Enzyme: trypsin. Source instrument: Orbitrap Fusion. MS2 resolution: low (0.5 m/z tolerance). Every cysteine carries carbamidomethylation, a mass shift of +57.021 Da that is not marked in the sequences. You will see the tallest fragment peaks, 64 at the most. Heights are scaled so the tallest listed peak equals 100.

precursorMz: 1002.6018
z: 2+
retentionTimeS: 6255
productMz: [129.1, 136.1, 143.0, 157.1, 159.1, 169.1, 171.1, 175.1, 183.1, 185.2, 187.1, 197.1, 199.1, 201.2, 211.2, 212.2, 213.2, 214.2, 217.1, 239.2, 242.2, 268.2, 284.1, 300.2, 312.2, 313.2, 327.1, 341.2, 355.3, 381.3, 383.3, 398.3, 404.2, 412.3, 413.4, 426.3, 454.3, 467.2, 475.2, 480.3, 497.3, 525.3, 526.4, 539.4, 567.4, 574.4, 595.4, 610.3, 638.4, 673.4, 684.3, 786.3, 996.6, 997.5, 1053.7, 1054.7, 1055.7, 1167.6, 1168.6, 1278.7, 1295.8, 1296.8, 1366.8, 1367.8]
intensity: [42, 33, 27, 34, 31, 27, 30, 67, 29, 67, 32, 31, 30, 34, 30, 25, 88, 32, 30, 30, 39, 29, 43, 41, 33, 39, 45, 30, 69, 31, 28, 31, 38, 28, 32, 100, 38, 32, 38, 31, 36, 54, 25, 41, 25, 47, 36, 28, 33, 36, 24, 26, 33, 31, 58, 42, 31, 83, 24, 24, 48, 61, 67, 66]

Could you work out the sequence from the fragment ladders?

At charge 2+, a precursor m/z of 1002.6018 gives a neutral mass of 2003.189 Da.

For the y series, read from the C-terminus and start from water plus a proton (19.018):
y1 175.1: +156.1 = R
y? 404.2: +229.1 = possibly D + N, or K/Q + T
y? 475.2: +71.0 = A
y? 574.4: +99.2 = V
y? 673.4: +99.0 = V
y? 786.3: +112.9 = L/I
y? 996.6: +210.3 = possibly L/I + P
y? 1053.7: +57.1 = G
y? 1167.6: +113.9 = N
y? 1295.8: +128.2 = K/Q
y? 1366.8: +71.0 = A
How far from the last y ion to MH+? 637.4 = a gap that this step does not resolve

b ions in order from the N-terminus, measured from a proton (1.007):
b2 213.2: +212.2 = possibly D + P, or L/I + V
b3 312.2: +99.0 = V
b4 383.3: +71.1 = A
b5 454.3: +71.0 = A
b6 525.3: +71.0 = A
b7 638.4: +113.1 = L/I

So far the sequence reads (212.2 Da)VAAALA(K/Q)NG(210.3 Da)LVVA(229.1 Da)R, with masses in place of the unread parts. Any L could be I.

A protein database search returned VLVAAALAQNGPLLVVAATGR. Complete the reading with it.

VL weighs 212.152, for the gap of 212.2.
PL weighs 210.137, for the gap of 210.3.
ATG weighs 229.106, for the gap of 229.1.
Its calculated mass is 2003.189 Da, and the precursor gives 2003.189.

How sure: 0.99
Peak assignments: y1-H2O = 157.1 | y1 = 175.1 | a2 = 185.2 | b2 = 213.2 | a3 = 284.1 | b3 = 312.2 | b4 = 383.3 | y4 = 404.2 | a5 = 426.3 | b5 = 454.3 | y5 = 475.2 | b6 = 525.3 | b6 M+1 = 526.4 | y6 = 574.4 | b7 = 638.4 | y7 = 673.4 | y14 2+ = 684.3 | y8 = 786.3 | y10 = 996.6 | y11 = 1053.7 | y11 M+1 = 1054.7 | y12 = 1167.6 | y12 M+1 = 1168.6 | y13-NH3 = 1278.7 | y13 = 1295.8 | y14 = 1366.8 | y14 M+1 = 1367.8